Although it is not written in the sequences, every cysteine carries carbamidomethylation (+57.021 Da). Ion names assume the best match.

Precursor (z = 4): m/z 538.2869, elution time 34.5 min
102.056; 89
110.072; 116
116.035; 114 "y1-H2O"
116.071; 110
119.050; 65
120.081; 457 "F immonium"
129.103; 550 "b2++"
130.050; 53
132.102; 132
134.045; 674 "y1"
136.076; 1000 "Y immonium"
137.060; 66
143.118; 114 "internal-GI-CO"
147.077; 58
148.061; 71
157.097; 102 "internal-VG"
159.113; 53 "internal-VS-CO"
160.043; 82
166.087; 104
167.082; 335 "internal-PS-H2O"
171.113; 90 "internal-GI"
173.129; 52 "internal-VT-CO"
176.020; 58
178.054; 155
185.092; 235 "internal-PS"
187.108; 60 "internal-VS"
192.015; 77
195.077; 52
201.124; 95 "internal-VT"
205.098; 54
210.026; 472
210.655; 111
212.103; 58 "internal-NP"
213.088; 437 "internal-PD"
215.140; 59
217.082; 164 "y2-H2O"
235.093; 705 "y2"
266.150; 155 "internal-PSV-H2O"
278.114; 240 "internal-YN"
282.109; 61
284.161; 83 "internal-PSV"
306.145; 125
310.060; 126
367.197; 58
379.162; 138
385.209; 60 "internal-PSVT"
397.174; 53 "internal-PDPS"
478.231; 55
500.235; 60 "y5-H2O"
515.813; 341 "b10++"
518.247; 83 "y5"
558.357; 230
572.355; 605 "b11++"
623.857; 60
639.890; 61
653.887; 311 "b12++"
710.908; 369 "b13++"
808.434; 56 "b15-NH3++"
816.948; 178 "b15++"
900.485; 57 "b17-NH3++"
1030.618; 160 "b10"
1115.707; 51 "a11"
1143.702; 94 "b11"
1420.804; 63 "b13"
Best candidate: KKGARFVSVGIYNPDPSVTD (highly likely, 90%)
Formula: C96H152N26O30 | Calculated mass: 2149.1168 Da | Precursor mass error: +0.8 ppm | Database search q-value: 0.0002 | Stretches of unproven order: G3-G10, P14-D15, P16-V18

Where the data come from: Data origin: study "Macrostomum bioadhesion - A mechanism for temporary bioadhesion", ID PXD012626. The origin of the sample is Macrostomum lignano. Experimental condition: strain: DV1; material: tail tissue; extract: deglycosylated. The proteins were cleaved with Lys-N. The spectra come from Q Exactive, and fragmentation was by HCD.